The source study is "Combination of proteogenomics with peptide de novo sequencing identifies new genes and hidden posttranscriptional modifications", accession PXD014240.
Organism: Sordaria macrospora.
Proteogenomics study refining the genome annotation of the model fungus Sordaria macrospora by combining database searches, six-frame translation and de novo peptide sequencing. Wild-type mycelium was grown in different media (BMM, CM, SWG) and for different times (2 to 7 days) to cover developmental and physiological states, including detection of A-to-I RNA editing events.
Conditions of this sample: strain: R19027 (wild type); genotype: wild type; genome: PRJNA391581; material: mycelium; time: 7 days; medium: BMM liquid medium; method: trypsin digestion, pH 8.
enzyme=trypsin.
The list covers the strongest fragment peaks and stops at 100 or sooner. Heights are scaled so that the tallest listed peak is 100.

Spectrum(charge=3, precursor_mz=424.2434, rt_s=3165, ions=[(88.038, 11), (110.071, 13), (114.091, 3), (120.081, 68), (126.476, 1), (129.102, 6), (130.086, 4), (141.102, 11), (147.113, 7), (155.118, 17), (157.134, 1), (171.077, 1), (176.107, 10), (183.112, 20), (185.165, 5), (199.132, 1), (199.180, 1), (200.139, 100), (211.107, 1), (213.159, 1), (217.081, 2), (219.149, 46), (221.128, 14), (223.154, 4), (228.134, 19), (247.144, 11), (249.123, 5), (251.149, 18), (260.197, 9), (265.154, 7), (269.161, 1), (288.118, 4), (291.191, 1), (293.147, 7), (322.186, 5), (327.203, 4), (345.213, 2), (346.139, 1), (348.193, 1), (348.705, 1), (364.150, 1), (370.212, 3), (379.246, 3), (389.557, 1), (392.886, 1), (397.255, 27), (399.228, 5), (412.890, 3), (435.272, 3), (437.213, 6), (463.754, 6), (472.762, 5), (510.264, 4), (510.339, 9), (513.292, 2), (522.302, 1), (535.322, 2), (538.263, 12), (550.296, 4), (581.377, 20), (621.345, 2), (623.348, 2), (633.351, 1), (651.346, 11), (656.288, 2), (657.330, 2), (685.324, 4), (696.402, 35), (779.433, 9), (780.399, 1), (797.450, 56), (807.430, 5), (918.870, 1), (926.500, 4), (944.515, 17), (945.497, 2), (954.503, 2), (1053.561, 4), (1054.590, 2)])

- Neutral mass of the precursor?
  In daltons, 1269.708, from (m/z − 1.00728) × 3.

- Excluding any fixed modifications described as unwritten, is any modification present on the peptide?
  None to report.

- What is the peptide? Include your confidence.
  NIVFTDAIHLK [near certain]

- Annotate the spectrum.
  110.071 -> immonium H, 120.081 -> immonium F, 129.102 -> y(1)-H2O, 130.086 -> y(1)-NH3, 147.113 -> y(1), 185.165 -> internal IV-CO, 199.132 -> y(3)++, 200.139 -> a(2), 211.107 -> b(2)-NH3, 213.159 -> internal IV, 217.081 -> internal TD, 219.149 -> internal VF-CO, 221.128 -> internal FT-CO, 223.154 -> internal IH-CO, 228.134 -> b(2), 247.144 -> internal VF, 249.123 -> internal FT, 251.149 -> internal IH, 260.197 -> y(2), 288.118 -> internal TDA, 291.191 -> y(5)++, 322.186 -> internal AIH, 327.203 -> b(3), 346.139 -> internal FTD-H2O, 348.193 -> internal VFT, 348.705 -> y(6)++, 364.150 -> internal FTD, 379.246 -> y(3)-H2O, 397.255 -> y(3), 399.228 -> y(7)++, 435.272 -> internal AIHL, 437.213 -> internal DAIH, 463.754 -> y(8)-H2O++, 472.762 -> y(8)++, 510.339 -> y(4), 513.292 -> y(9)-H2O++, 522.302 -> y(9)++, 581.377 -> y(5), 696.402 -> y(6), 779.433 -> y(7)-H2O, 797.450 -> y(7), 926.500 -> y(8)-H2O, 944.515 -> y(8)

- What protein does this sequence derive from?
  PTM1 protein (SMACR_02244, A0A8S8ZGT0), residues 126 to 136.

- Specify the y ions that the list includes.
  y1, y2, y3, y4, y5, y6, y7, y8 and y9.

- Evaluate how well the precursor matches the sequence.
  Error in ppm: +0.2 (calculated m/z 424.2433).